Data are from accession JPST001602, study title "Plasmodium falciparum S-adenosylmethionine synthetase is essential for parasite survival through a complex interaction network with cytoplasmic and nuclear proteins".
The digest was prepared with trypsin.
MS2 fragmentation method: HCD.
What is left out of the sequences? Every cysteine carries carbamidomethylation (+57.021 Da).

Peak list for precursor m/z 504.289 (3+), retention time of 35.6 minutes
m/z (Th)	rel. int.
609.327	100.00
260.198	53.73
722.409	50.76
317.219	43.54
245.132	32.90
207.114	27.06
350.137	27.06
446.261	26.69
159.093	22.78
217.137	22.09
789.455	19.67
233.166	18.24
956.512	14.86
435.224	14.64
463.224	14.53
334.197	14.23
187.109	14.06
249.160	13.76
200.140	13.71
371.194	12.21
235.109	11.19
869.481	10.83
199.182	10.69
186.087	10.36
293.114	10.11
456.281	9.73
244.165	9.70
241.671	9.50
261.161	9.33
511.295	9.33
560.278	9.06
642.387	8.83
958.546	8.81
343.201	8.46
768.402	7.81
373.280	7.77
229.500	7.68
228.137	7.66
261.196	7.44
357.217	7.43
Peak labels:
260.198	y2 +IK
317.219	y3 +G
446.261	y4 +E
609.327	y5 +Y
722.409	y6 +I
869.481	y7 +F
956.512	y8 +S
357.217	b3 +IKD
456.281	b4 +V
642.387	b6 +VS
789.455	b7 +F
187.109	VS internal
207.114	SF-CO internal
233.166	FI-CO internal
235.109	SF internal
261.161	FI internal
293.114	YE internal
343.201	KDV internal
350.137	YEG internal
463.224	IYEG internal
Proposed sequence: IKDVVSFIYEGIK
ID confidence: 0.99
Other contenders: none close
Formula: C72H115N15O20; Calculated monoisotopic mass: 1509.8443 Da; Share of listed intensity explained: 66%; Bonds covered: 9 of 12; Observed mass: 1509.845 Da